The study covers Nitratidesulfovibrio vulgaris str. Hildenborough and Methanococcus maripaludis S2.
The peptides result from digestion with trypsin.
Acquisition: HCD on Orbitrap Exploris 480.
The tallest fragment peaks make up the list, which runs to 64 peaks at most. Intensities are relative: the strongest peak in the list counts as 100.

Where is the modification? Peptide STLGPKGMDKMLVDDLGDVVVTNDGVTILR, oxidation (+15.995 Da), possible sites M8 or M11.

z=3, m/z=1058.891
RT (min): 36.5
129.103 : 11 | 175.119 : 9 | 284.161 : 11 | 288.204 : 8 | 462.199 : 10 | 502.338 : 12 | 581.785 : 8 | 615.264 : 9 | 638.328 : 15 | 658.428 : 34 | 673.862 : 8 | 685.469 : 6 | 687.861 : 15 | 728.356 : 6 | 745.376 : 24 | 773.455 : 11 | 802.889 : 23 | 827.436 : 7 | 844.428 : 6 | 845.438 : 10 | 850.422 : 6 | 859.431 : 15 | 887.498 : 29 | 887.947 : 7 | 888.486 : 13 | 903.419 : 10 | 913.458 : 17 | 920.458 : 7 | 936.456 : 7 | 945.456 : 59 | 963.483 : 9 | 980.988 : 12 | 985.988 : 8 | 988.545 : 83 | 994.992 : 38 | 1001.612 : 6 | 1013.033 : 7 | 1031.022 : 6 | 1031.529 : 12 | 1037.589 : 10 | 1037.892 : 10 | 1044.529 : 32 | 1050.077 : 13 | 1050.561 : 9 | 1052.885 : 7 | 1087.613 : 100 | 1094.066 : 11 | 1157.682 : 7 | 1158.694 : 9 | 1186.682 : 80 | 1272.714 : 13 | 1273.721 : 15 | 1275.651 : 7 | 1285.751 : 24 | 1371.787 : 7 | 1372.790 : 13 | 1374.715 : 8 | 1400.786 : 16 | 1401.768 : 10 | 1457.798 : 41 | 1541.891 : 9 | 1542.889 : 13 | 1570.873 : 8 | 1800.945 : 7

A modification at M8 accounts for b9 at 903.419 and b10 at 1031.529, whereas one at M11 does not. So it is M8: STLGPKGM[+15.9949]DKMLVDDLGDVVVTNDGVTILR.

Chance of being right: 98%
Assignments:
ion	m/z
y1	175.119
y2	288.204
y4	502.338
y6	658.428
y7	773.455
y8	887.498
y9	988.545
y10	1087.613
y11	1186.682
y12	1285.751
y13	1400.786
y14	1457.798
y15	1570.873
y17	1800.945
b9	903.419
b10	1031.529
b11++	581.785
b12	1275.651
b12++	638.328
b13	1374.715
b13++	687.861
b14++	745.376
b15++	802.889
b16++	859.431
b17++	887.947
b18++	945.456
b19++	994.992
b20++	1044.529
b21++	1094.066
b3-H2O	284.161
b16-H2O++	850.422
b18-H2O++	936.456
b19-H2O++	985.988
parent-H2O+++	1052.885